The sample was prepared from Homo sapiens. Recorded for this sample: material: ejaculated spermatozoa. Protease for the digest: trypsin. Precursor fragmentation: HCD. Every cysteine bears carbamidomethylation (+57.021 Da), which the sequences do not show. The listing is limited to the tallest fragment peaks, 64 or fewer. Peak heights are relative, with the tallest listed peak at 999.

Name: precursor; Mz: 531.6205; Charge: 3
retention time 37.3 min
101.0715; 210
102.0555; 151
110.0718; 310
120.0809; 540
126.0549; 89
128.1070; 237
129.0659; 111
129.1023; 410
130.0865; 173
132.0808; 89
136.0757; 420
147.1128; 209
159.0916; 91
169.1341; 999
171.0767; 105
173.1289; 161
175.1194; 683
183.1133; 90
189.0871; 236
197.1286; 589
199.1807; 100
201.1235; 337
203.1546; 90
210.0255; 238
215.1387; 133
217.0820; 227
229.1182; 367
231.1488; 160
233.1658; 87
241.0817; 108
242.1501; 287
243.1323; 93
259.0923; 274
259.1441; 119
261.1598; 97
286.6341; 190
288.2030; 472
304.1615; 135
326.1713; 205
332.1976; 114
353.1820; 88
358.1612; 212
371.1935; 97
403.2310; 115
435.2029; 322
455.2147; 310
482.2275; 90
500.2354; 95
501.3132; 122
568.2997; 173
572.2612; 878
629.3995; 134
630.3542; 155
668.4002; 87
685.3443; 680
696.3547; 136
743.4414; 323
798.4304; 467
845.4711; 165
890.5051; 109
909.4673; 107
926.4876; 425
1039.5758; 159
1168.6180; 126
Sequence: VPVEEIQIIHMER (99%)
Modifications: none | Chemical formula: C70H117N19O21S | Precursor error: +0.3 ppm | Share of listed intensity explained: 62% | From protein: Protein DDI1 homolog 1 (DDI1, Q8WTU0) | Species: Homo sapiens | Residues whose order the peaks leave open: V1-P2, V3-E4
Explained peaks: y1 = 175.1194 | y2 = 304.1615 | y3 = 435.2029 | y4 = 572.2612 | y4²⁺ = 286.6341 | y5 = 685.3443 | y6 = 798.4304 | y7 = 926.4876 | y8 = 1039.5758 | y9 = 1168.6180 | b2 = 197.1286 | y7-NH3 = 909.4673 | b8-H2O = 890.5051 | a2 = 169.1341 | internal VE-CO = 201.1235 | internal EI-CO = 215.1387 | internal VE = 229.1182 | internal EE-H2O = 241.0817 | internal IQ = 242.1501 | internal EI = 243.1323 | internal EE = 259.0923 | internal PVE = 326.1713 | internal EIQ-H2O = 353.1820 | internal VEE = 358.1612 | internal EIQ = 371.1935 | internal PVEE = 455.2147 | internal EEIQ = 500.2354 | internal PVEEI = 568.2997 | internal PVEEIQ = 696.3547 | immonium Q = 101.0715 | immonium E = 102.0555 | immonium H = 110.0718